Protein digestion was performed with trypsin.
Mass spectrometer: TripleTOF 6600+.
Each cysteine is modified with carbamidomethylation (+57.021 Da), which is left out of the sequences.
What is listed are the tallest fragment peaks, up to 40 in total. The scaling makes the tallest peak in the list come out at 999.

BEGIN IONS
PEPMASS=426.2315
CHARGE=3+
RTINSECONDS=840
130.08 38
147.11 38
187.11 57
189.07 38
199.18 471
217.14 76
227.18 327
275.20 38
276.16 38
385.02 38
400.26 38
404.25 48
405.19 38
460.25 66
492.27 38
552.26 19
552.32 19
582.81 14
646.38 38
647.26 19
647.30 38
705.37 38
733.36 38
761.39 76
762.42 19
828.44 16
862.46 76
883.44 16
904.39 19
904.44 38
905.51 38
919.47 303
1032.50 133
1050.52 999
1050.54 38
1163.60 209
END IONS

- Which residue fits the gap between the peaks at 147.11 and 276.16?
  Delta = 129.05; match: glutamate (E) (residue mass 129.04).

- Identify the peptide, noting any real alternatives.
  LLMGTDEIKEK (firm)

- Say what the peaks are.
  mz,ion
130.08,y1-NH3
147.11,y1
199.18,a2
227.18,b2
276.16,y2
404.25,y3
460.25,y8(2+)
492.27,b9-H2O(2+)
646.38,y5
862.46,y7
919.47,y8
1032.50,y9-H2O
1050.52,y9
1163.60,y10

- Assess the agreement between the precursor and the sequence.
  Calc. m/z 426.2321, error -1.4 ppm.